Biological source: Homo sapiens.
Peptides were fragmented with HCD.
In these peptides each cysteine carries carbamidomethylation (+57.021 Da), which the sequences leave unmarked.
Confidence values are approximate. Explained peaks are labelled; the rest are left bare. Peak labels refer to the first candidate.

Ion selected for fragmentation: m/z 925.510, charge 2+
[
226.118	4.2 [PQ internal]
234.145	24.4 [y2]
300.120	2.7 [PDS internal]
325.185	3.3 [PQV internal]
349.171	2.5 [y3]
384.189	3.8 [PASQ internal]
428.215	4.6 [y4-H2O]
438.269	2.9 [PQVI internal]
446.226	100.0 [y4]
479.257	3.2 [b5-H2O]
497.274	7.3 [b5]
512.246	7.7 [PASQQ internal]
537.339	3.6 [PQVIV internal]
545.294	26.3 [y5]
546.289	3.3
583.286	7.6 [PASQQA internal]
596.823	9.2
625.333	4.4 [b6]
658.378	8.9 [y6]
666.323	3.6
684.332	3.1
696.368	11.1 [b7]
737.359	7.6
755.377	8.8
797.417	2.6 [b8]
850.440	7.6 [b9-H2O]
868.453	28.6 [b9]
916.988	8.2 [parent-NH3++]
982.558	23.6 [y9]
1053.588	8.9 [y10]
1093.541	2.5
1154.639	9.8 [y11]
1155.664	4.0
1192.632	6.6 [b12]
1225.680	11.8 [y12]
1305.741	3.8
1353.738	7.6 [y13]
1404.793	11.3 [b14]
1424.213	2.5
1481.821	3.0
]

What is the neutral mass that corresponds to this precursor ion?
Using (m/z − 1.00728) × 2, the mass is 1849.005 Da.

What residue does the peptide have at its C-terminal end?
K = lysine.

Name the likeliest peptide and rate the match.
1. IPASQQATAPQVIVPDSK - 99%

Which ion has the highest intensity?
The signal at m/z 446.226 corresponds to y4, namely the last 4 residues (PDSK), charge 1+.